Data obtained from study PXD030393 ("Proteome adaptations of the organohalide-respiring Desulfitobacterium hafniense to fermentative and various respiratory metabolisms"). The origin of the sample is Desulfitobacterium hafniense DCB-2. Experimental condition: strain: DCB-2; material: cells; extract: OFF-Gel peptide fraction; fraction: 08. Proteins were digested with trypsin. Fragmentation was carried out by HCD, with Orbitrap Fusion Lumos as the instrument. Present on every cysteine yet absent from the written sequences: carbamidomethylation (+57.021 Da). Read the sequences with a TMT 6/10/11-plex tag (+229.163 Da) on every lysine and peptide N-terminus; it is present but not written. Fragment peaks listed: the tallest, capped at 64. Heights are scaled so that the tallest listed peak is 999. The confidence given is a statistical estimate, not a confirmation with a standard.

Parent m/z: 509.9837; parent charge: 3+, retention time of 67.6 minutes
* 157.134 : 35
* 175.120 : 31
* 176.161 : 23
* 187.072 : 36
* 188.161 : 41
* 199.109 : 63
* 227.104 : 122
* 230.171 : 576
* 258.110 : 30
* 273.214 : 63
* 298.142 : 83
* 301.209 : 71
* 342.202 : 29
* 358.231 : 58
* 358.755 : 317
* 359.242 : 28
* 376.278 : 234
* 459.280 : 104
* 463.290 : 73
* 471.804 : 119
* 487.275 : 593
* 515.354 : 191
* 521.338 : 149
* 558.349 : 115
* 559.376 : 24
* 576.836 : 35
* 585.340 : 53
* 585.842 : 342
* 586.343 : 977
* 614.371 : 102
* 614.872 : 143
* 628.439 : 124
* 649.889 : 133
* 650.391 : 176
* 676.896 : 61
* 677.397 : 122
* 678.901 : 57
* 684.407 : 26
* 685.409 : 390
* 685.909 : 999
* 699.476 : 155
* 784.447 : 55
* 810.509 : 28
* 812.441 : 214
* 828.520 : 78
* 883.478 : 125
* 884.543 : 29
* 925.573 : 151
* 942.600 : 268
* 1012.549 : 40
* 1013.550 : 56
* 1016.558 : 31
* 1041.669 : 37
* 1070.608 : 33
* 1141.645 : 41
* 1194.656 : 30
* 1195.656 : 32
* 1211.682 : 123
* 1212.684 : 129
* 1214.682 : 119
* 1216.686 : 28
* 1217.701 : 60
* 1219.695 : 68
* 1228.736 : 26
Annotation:
376.278 → y1
358.755 → y4 2+
942.600 → y6
471.804 → y6 2+
1041.669 → y7
521.338 → y7 2+
614.371 → y9 2+
301.209 → b1
358.231 → b2
487.275 → b3
586.343 → b4
812.441 → b6
883.478 → b7
576.836 → b9 2+
515.354 → y2-NH3
628.439 → y3-NH3
699.476 → y4-NH3
828.520 → y5-NH3
925.573 → y6-NH3
463.290 → y6-NH3 2+
273.214 → a1
459.280 → a3
558.349 → a4
784.447 → a6
187.072 → GE internal
199.109 → PE-CO internal
227.104 → PE internal
298.142 → PEA internal
230.171 → whole tag
614.872 → y9 2+ M+1
Likeliest peptide: AGEVPEAIRK (confident)
Matched intensity: 61%
Taxon: Desulfitobacterium hafniense
Observed mass: 1526.929 Da